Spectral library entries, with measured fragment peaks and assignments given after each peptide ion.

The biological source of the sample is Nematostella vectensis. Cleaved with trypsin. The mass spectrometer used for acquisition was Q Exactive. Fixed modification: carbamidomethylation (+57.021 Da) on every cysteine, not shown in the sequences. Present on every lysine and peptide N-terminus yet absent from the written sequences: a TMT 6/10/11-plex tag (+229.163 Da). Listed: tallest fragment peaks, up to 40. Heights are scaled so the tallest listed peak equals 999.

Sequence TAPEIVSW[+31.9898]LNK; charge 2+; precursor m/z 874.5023
110.0711 : 81
140.0465 : 81
176.1589 : 206
188.1588 : 89
227.1017 : 95 (int(PE))
230.1692 : 999 (tag ion)
248.1797 : 56
287.1902 : 67
303.2216 : 131 (a1)
315.2578 : 95
331.2163 : 458 (b1)
340.1850 : 90 (int(PEI))
343.2526 : 89
358.2271 : 54
374.2585 : 183 (a2)
376.2741 : 239 (y1)
384.2431 : 65 (b2-H2O)
402.2532 : 536 (b2)
490.3164 : 234 (y2)
603.4004 : 318 (y3)
628.3474 : 236 (b4)
658.4055 : 57
713.4356 : 71 (a5)
741.4311 : 212 (b5)
821.4680 : 98 (y4)
840.4983 : 180 (b6)
908.4999 : 229 (y5)
927.5298 : 112 (b7)
1007.5681 : 145 (y6)
1120.6533 : 71 (y7)
1127.5909 : 46 (b8-H2O)
1145.5991 : 141 (b8)
1258.6815 : 44 (b9)
1346.7474 : 292 (y9)
1405.6782 : 80
1417.7842 : 92 (y10)
1572.8489 : 60
1589.8672 : 80
1590.8650 : 278
1729.9823 : 167
Assignment confidence: good

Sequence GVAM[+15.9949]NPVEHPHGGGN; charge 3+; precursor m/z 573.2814
102.0551 : 179 (imm. E)
110.0713 : 508 (imm. H)
133.0605 : 241 (y1)
153.0654 : 135
169.1330 : 329
175.1185 : 390
176.1592 : 114
207.1236 : 139 (int(HP-CO))
230.1697 : 546 (tag ion)
235.1184 : 405 (int(HP))
248.1798 : 102
272.1708 : 104
287.1909 : 119 (b1)
354.1666 : 123
358.2638 : 170 (a2)
386.2588 : 387 (b2)
441.1829 : 211 (y5)
451.1672 : 205
457.2962 : 999 (b3)
459.2754 : 109
516.2604 : 223
516.3314 : 109
520.2242 : 104
521.2072 : 100 (y6-NH3)
538.2357 : 548 (y6)
540.3332 : 214 (b4-CH4SO)
557.3593 : 128
604.3309 : 508 (b4)
609.3543 : 132
654.3758 : 549 (b5-CH4SO)
702.3324 : 350
718.3727 : 523 (b5)
780.3837 : 154
786.3240 : 132 (y8-H2O)
788.3529 : 100
804.3353 : 147 (y8)
930.5387 : 217
1000.4535 : 143 (y10)
1202.6298 : 319
1560.7548 : 458
Assignment confidence: firm

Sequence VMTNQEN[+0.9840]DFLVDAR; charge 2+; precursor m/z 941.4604
102.0548 : 57 (imm. E)
120.0804 : 150 (imm. F)
158.0916 : 65 (y1-NH3)
175.1181 : 199 (y1)
176.1587 : 74
188.1587 : 50
229.1285 : 51 (y2-NH3)
230.1690 : 516 (tag ion)
241.0808 : 50
246.1548 : 999 (y2)
259.0910 : 50
301.2421 : 173 (a1)
329.2366 : 241 (b1)
361.1809 : 51 (y3)
367.2270 : 43
376.2737 : 132
460.2766 : 139 (b2)
473.3264 : 562
561.3241 : 71 (b3)
572.3939 : 47
582.3163 : 59
675.3640 : 68 (b4)
720.3999 : 224 (y6)
729.3848 : 47
786.4056 : 92
803.4250 : 66 (b5)
816.4614 : 64
835.4264 : 134 (y7)
932.4634 : 104 (b6)
932.9441 : 43 (parent-NH3++)
1047.4900 : 72 (b7)
1062.5162 : 65
1162.5206 : 193 (b8)
1176.5605 : 58
1309.5867 : 72 (b9)
1420.6429 : 61
1422.6539 : 103
1553.6819 : 112 (y13)
1636.7645 : 115 (b12)
1723.7834 : 83
Assignment confidence: firm